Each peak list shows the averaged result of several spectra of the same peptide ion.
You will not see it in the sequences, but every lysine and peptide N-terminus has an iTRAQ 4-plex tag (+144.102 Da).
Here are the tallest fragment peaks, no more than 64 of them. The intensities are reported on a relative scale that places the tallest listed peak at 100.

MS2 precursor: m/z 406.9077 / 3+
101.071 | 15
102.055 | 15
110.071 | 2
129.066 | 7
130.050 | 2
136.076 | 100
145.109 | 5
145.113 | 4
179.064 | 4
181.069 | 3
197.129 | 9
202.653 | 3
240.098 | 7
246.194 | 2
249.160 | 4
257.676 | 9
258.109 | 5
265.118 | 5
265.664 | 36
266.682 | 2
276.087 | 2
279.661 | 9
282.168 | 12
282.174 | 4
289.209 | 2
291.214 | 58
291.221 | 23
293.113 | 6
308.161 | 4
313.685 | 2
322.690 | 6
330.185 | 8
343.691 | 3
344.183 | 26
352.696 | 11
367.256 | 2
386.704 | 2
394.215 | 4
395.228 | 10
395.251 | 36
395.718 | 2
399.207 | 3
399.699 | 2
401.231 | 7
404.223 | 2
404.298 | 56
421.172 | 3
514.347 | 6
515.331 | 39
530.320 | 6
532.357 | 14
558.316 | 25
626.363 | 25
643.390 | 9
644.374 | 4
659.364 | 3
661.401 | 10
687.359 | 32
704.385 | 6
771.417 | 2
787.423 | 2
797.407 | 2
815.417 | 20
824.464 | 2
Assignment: HLYEQIK
Match confidence: 0.99
Modified residues: only the fixed ones | Chemical formula: C51[13C]6H91N13[15N]2O14 | Bonds covered: 6 of 6 | Order not fixed by the main ion series: none
Explained peaks: 136.076 is immonium Y, 291.214 is y1, 404.298 is y2, 515.331 is y3-NH3, 395.251 is b2, 687.359 is b4, 344.183 is b4^2, 558.316 is b3, 815.417 is b5, 101.071 is immonium Q, 102.055 is immonium E, 532.357 is y3, 282.168 is b1, 661.401 is y4, 643.390 is y4-H2O, 279.661 is b3^2, 240.098 is EQ-H2O internal, 401.231 is prec-NH3^3, 293.113 is YE internal, 322.690 is y4-NH3^2, 530.320 is a3, 514.347 is y3-H2O, 145.109 is tag ion, 258.109 is EQ internal, 265.118 is YE-CO internal, 644.374 is y4-NH3, 659.364 is a4, 202.653 is y2^2, 399.207 is b5-H2O^2, 421.172 is YEQ internal, 110.071 is immonium H, 367.256 is a2, 787.423 is a5, 797.407 is b5-H2O, 404.223 is y5-NH3^2, 824.464 is y5, 399.699 is b5-NH3^2, 266.682 is y3^2

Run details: Organism of origin: Plasmodium falciparum. Fragmented by HCD.